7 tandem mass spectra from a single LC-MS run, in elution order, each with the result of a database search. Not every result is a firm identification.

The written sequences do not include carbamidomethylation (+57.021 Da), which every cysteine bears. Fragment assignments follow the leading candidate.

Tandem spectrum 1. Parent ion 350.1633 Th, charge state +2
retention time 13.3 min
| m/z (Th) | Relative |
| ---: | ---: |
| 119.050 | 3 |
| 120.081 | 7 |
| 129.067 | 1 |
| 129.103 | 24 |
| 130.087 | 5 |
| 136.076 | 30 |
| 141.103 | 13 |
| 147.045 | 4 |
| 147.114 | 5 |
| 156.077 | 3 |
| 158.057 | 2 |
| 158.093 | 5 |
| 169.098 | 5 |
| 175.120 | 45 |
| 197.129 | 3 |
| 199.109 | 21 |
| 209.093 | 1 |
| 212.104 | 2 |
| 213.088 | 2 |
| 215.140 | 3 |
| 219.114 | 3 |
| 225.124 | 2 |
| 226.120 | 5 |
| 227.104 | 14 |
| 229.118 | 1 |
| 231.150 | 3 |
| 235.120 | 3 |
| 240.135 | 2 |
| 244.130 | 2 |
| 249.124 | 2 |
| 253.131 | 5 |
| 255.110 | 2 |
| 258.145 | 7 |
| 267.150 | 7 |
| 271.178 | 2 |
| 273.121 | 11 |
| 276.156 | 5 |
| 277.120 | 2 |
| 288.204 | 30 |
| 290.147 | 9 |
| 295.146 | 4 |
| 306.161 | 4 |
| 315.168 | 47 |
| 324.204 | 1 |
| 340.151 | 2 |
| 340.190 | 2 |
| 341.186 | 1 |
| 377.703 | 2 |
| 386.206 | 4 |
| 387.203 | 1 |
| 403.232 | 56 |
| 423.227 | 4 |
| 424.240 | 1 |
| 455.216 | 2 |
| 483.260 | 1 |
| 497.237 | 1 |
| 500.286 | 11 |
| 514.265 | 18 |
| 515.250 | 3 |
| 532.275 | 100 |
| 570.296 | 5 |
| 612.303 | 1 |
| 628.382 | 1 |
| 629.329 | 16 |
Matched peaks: -
Sequence: unidentified
Measured neutral mass: 698.312 Da

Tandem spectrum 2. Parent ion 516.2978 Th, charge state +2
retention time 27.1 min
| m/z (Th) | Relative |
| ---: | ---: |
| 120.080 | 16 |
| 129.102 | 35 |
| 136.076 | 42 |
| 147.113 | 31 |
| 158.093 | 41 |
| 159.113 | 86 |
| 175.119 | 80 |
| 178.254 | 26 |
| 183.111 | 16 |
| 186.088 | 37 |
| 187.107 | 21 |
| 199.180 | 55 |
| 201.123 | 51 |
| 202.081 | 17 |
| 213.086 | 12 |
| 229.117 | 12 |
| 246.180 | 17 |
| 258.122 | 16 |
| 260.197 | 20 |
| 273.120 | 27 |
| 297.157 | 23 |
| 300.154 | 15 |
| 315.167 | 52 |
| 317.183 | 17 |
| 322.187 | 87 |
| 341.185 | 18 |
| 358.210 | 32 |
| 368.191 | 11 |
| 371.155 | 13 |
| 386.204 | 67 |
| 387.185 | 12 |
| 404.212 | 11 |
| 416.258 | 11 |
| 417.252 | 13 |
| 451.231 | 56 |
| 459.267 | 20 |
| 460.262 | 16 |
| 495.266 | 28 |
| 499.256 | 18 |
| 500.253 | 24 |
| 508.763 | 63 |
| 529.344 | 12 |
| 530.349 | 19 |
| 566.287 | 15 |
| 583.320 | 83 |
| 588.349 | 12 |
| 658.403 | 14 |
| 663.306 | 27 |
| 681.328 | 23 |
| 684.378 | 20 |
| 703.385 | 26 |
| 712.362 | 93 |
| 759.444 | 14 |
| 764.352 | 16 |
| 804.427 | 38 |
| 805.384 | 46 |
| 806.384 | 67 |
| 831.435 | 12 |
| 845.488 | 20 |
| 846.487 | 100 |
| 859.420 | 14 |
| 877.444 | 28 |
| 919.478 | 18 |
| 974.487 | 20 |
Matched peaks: 175.12 [y(1)] | 416.26 [y(3)] | 529.34 [y(4)] | 845.49 [y(7)] | 187.11 [b(2)] | 158.09 [y(1)-NH3] | 159.11 [a(2)]
Sequence: SVSTQIIQR
P(correct): 0.55
Close rivals: nothing close
Measured neutral mass: 1030.581 Da

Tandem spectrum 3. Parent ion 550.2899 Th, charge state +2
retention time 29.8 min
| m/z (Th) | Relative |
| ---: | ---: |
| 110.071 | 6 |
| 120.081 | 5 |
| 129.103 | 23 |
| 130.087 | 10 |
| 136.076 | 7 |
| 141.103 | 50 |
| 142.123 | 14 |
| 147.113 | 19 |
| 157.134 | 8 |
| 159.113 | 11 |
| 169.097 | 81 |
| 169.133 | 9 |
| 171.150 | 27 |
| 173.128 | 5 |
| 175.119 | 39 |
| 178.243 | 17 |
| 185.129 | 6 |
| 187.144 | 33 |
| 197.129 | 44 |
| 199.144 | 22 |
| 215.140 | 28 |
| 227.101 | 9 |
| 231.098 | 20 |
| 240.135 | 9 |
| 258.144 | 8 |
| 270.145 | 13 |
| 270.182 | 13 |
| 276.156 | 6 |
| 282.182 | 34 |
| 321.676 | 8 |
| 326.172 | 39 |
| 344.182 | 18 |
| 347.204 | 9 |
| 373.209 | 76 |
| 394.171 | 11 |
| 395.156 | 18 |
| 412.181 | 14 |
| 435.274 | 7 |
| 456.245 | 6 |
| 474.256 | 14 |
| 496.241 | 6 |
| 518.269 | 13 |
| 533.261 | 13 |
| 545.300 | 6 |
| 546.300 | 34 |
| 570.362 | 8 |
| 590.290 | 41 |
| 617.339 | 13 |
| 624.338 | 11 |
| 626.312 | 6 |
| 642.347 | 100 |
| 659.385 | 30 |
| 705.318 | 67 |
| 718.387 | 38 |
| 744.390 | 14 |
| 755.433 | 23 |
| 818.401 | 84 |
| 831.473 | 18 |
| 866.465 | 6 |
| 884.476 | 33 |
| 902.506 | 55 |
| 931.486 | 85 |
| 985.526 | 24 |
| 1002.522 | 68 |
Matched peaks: 175.12 [y(1)] | 347.20 [y(3)] | 590.29 [y(5)] | 705.32 [y(6)] | 818.40 [y(7)] | 931.49 [y(8)] | 1002.52 [y(9)] | 169.10 [b(2)] | 282.18 [b(3)] | 624.34 [b(6)] | 141.10 [a(2)] | 456.25 [LLDN internal]
Sequence: PALLDNETAR
P(correct): 0.99
Close rivals: nothing close
Modifications: none
Calculated monoisotopic mass: 1098.5669 Da
Share of listed intensity explained: 36%
Bonds covered: 8 of 9
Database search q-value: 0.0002
Measured neutral mass: 1098.565 Da
Order not fixed by the main ion series: T8-A9

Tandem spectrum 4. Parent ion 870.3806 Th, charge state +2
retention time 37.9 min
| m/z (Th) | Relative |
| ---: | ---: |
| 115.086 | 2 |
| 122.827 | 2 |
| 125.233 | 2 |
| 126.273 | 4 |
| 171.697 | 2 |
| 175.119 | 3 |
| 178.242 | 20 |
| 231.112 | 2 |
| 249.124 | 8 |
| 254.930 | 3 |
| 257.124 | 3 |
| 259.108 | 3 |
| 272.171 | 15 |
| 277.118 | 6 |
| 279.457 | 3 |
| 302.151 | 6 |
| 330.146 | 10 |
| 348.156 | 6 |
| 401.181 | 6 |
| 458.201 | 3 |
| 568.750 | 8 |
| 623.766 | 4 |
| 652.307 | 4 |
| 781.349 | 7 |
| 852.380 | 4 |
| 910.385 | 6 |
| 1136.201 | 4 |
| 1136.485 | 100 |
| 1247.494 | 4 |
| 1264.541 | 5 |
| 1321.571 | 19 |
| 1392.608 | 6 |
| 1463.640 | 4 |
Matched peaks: 175.12 [y(1)] | 272.17 [y(2)] | 652.31 [y(6)] | 781.35 [y(7)] | 910.39 [y(8)] | 1136.49 [y(10)] | 568.75 [y(10)++] | 1264.54 [y(11)] | 1321.57 [y(12)] | 1392.61 [y(13)] | 1463.64 [y(14)] | 277.12 [b(2)] | 348.16 [b(3)] | 623.77 [y(11)-H2O++] | 259.11 [b(2)-H2O] | 330.15 [b(3)-H2O] | 401.18 [b(4)-H2O] | 458.20 [b(5)-H2O] | 249.12 [a(2)] | 257.12 [AGQ internal]
Sequence: EFAAGQPEEEN[-17.0265]GPEPR
P(correct): 0.70
Close rivals: nothing close
Measured neutral mass: 1738.747 Da

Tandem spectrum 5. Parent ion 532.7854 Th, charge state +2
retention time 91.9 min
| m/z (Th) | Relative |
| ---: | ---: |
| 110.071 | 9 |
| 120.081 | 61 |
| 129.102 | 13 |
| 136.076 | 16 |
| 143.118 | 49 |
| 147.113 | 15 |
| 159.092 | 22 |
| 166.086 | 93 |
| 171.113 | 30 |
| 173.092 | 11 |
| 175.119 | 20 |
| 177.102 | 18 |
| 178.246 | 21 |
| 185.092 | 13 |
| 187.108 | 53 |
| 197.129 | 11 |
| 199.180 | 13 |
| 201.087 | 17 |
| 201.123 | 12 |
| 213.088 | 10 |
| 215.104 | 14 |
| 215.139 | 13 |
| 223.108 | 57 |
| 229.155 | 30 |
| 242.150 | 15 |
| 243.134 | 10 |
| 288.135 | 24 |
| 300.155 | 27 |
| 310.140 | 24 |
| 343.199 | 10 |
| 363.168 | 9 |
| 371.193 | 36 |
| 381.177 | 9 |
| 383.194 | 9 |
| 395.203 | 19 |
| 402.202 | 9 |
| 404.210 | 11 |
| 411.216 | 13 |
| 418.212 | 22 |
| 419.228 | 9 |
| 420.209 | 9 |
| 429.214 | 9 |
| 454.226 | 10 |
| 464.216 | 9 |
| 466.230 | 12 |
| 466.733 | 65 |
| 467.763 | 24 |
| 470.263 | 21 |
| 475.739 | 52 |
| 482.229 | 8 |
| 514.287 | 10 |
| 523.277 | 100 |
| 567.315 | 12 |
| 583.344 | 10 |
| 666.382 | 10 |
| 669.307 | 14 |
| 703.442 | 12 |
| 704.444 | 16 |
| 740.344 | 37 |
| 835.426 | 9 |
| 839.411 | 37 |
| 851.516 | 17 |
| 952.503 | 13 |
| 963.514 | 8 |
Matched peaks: 166.09 [y(1)] | 223.11 [y(2)] | 310.14 [y(3)] | 381.18 [y(4)] | 482.23 [y(5)] | 171.11 [b(2)] | 242.15 [b(3)] | 371.19 [b(4)] | 470.26 [b(5)] | 583.34 [b(6)] | 363.17 [y(4)-H2O] | 464.22 [y(5)-H2O] | 666.38 [b(7)-H2O] | 143.12 [a(2)] | 343.20 [a(4)] | 300.16 [VAE internal] | 120.08 [imm F]
Sequence: AVAEVLTASGF
P(correct): 0.99
Close rivals: nothing close
Modifications: none
Calculated monoisotopic mass: 1063.5550 Da
Share of listed intensity explained: 34%
Bonds covered: 9 of 10
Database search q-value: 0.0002
Measured neutral mass: 1063.556 Da
Order not fixed by the main ion series: A1-V2

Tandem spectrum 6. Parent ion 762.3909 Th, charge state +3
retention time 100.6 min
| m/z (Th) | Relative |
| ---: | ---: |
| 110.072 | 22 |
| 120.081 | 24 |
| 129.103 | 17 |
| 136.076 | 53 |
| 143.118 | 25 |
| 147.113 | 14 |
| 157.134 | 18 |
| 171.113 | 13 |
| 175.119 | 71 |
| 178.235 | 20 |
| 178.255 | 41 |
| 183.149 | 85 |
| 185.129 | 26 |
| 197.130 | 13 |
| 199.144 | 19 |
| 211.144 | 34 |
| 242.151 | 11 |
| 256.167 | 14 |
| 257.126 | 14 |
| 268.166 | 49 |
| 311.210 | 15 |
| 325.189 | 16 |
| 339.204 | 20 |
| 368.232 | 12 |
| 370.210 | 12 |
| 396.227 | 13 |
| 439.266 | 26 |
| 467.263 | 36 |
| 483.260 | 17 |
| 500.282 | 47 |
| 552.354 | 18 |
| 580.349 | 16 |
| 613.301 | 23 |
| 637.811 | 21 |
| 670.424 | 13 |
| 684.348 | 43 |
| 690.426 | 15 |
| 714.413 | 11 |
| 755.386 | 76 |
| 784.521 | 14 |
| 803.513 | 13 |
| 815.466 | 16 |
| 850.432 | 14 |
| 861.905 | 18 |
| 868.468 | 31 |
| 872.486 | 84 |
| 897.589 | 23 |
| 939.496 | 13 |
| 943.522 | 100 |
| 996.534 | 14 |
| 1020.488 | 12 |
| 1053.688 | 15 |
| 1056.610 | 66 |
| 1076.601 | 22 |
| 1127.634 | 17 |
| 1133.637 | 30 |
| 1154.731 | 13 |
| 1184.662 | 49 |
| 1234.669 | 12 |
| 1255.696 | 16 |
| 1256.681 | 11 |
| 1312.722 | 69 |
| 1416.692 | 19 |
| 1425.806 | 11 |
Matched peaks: 175.12 [y(1)] | 684.35 [y(5)] | 755.39 [y(6)] | 868.47 [y(7)] | 939.50 [y(8)] | 185.13 [b(2)] | 256.17 [b(3)] | 996.53 [b(11)] | 637.81 [b(13)++] | 1416.69 [b(15)] | 157.13 [a(2)] | 110.07 [imm H] | 120.08 [imm F] | 136.08 [imm Y]
Sequence: LAAAAFAHTAAYDAAIAAYFQR isolated at M+1
P(correct): 0.90
Close rivals: nothing close
Modifications: none
Calculated monoisotopic mass: 2283.1437 Da
Share of listed intensity explained: 26%
Bonds covered: 9 of 21
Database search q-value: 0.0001
Measured neutral mass: 2284.151 Da (M+1 peak)
Order not fixed by the main ion series: L1-A2, A4-A11, Y12-D13, A18-Q21

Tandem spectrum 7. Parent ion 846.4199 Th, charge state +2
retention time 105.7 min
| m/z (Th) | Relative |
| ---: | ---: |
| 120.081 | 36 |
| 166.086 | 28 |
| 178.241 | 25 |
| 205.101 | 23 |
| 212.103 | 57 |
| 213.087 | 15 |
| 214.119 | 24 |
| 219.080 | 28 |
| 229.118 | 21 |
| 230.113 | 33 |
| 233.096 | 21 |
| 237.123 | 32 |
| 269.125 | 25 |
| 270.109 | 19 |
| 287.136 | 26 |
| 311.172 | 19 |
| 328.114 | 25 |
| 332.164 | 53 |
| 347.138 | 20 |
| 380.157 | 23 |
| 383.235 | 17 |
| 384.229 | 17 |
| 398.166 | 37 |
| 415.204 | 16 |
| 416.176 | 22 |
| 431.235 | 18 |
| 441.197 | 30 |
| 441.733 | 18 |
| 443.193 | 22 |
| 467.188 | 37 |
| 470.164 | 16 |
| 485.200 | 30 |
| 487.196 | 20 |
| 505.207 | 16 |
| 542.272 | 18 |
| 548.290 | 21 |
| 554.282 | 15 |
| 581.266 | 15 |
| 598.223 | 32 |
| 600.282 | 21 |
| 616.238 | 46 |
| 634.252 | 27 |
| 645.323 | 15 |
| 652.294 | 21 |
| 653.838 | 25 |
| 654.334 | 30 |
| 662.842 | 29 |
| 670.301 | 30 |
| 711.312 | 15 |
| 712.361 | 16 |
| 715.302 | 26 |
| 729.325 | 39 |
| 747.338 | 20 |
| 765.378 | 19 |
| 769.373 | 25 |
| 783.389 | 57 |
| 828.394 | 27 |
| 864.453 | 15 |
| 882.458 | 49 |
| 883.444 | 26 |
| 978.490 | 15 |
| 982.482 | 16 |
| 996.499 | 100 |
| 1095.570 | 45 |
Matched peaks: 166.09 [y(1)] | 237.12 [y(2)] | 441.20 [b(4)] | 554.28 [b(5)] | 783.39 [b(8)] | 882.46 [b(9)] | 996.50 [b(10)] | 1095.57 [b(11)] | 765.38 [b(8)-H2O] | 864.45 [b(9)-H2O] | 978.49 [b(10)-H2O] | 212.10 [GTA-H2O internal] | 230.11 [GTA internal] | 328.11 [PDD internal] | 120.08 [imm F]
Sequence: IPDDLGTAVNVQTMAF
P(correct): 0.99
Close rivals: nothing close
Modifications: none
Calculated monoisotopic mass: 1690.8236 Da
Share of listed intensity explained: 32%
Bonds covered: 8 of 15
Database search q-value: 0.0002
Measured neutral mass: 1690.825 Da
Order not fixed by the main ion series: I1-D4, G6-A8, Q12-M14

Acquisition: This sample is of Moorella thermoacetica ATCC 39073 origin. Sample conditions: strain: ATCC 39073. Protein cleavage by trypsin. The measurements used Orbitrap Fusion Lumos as the mass spectrometer and HCD for fragmentation.